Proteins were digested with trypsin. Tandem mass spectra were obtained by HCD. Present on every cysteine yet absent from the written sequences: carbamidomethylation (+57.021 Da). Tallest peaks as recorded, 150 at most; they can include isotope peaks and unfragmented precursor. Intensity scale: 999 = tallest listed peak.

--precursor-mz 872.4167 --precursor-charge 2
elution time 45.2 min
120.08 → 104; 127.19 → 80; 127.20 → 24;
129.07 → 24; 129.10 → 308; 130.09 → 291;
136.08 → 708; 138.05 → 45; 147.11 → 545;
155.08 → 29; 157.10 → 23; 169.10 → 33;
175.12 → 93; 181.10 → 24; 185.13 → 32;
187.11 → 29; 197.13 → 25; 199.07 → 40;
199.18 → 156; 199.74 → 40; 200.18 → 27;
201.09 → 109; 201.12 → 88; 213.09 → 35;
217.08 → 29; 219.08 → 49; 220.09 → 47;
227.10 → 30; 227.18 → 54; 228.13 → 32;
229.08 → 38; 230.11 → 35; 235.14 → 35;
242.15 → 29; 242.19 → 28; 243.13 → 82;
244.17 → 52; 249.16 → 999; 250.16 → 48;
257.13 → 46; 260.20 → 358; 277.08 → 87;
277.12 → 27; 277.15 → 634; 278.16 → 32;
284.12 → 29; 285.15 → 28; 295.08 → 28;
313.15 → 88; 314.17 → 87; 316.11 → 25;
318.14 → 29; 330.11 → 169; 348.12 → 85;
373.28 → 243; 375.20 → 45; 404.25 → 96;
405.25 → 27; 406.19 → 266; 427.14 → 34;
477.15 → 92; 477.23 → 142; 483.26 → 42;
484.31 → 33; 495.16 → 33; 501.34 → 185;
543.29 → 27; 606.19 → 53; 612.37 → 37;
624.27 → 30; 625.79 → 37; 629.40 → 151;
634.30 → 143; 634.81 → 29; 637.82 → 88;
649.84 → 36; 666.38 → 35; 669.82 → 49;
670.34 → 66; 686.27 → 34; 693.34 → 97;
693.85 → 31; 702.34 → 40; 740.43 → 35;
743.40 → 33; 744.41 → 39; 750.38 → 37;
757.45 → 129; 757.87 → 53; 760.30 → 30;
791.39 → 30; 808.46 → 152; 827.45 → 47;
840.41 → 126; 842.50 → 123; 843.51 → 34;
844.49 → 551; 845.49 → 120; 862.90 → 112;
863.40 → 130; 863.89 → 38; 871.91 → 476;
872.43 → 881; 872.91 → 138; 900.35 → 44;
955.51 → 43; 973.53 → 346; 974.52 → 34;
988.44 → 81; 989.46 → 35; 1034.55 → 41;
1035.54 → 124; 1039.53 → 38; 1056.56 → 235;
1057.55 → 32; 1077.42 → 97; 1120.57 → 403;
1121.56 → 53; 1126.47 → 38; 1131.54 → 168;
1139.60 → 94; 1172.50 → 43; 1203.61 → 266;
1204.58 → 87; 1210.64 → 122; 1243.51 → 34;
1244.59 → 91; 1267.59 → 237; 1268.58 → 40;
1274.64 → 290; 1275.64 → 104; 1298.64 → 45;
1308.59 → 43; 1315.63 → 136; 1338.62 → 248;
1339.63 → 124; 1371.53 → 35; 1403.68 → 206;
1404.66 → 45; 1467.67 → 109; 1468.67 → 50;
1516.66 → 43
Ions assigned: y1 +K (147.11); y2 +I (260.20); y3 +L (373.28); y4 +Q (501.34); y5 +Q (629.40); y6 +Q (757.45); y7 +S (844.49); y8 +E (973.53); y9 +M[Oxidation] (1120.57); y10 +M[Oxidation] (1267.59); y10^2 (634.30); y11 +A (1338.62); y11^2 (669.82); y12 +E (1467.67); b2 +YL (277.15); b3 +E (406.19); b4 +A (477.23); b5 +M[Oxidation] (624.27); b7 +M[Oxidation]E (900.35); b10 +SQQ (1243.51); y1-H2O (129.10); y1-NH3 (130.09); y2-H2O (242.19); y4-NH3 (484.31); y5-NH3 (612.37); y6-NH3 (740.43); y7-NH3 (827.45); y8-H2O (955.51); y9-CH4SO (1056.56); y10-CH4SO (1203.61); y10-NH3^2 (625.79); y11-CH4SO (1274.64); y11-CH4SO^2 (637.82); y12-CH4SO (1403.68); a2 (249.16); p-H2O^2 (863.40); p-NH3^2 (863.89); internal-ES-H2O (199.07); internal-LI-CO (199.18); internal-EA (201.09); internal-ES (217.08); internal-AM[Oxidation] (219.08); internal-LI (227.18); internal-QL (242.15); internal-LE (243.13); internal-QQ (257.13); internal-M[Oxidation]E (277.08); internal-M[Oxidation]M[Oxidation] (295.08); internal-LEA (314.17); internal-EAM[Oxidation]-H2O (330.11); internal-EAM[Oxidation] (348.12); internal-EAM[Oxidation]M[Oxidation] (495.16); imm Y (136.08); internal-LI-CO+i (200.18); a2+i (250.16); b2+i (278.16); y10^2+i (634.81); y7+i (845.49); y9+i (1121.56); y11-CH4SO+i (1275.64); y11+i (1339.63); y12+i (1468.67)
Best hit: YLEAM[Oxidation]M[Oxidation]ESQQQLIK (confidence 99%)
Modifications: oxidation on M5 and oxidation on M6
Calculated monoisotopic mass: 1742.8219 Da
Error: -1.8 ppm
Explained intensity: 64%
Bond coverage: 12 of 13